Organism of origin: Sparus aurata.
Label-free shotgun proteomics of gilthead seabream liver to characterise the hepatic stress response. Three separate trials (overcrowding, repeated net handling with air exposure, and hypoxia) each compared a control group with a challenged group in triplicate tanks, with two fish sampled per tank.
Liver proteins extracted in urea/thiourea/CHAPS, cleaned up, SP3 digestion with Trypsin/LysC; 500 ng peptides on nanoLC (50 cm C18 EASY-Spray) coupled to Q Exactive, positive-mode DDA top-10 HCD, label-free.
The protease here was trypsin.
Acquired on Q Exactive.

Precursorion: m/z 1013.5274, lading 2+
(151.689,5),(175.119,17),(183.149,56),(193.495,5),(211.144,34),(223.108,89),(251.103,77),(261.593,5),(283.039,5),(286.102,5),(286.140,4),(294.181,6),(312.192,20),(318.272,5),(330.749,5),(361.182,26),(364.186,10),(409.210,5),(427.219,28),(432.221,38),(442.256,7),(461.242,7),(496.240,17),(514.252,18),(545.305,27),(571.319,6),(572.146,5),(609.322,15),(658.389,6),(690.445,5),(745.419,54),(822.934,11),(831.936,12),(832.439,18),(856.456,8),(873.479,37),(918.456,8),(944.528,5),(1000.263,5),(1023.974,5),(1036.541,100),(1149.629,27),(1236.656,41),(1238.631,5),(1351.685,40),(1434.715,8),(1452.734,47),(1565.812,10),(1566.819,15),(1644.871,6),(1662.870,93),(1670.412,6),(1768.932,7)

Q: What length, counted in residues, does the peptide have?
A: Length: 18 residues.

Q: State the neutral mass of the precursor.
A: The expression (m/z − 1.00728) × 2 evaluates to 2025.040 Da.

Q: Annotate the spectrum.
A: 175.119 [y1 +R], 361.182 [y3 +GE], 432.221 [y4 +A], 545.305 [y5 +L], 658.389 [y6 +I], 745.419 [y7 +S], 873.479 [y8 +Q], 1036.541 [y9 +Y], 1149.629 [y10 +I], 1236.656 [y11 +S], 1351.685 [y12 +D], 1452.734 [y13 +T], 1565.812 [y14 +L], 1662.870 [y15 +P], 831.936 [y15(2+)], 251.103 [b2 +SY], 364.186 [b3 +I], 461.242 [b4 +P], 856.456 [y8-NH3], 1434.715 [y13-H2O], 1644.871 [y15-H2O], 822.934 [y15-H2O(2+)], 223.108 [a2], 183.149 [int IP-CO], 211.144 [int IP], 294.181 [int PLT-H2O], 312.192 [int PLT], 427.219 [int PLTD], 514.252 [int PLTDS], 832.439 [y15(2+) iso1], 1566.819 [y14 iso1]

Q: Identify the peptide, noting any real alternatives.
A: SYIPLTDSIYQSILAGER
Confidence: near certain, 99%

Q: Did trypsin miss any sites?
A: Zero.

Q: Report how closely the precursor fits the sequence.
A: The theoretical m/z is 1013.5282, which gives an error of -0.8 ppm.

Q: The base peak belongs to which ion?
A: That's y9 at m/z 1036.541, in other words the last 9 residues (YQSILAGER), charge 1+.

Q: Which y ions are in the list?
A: y1, y3, y4, y5, y6, y7, y8, y9, y10, y11, y12, y13, y14 and y15.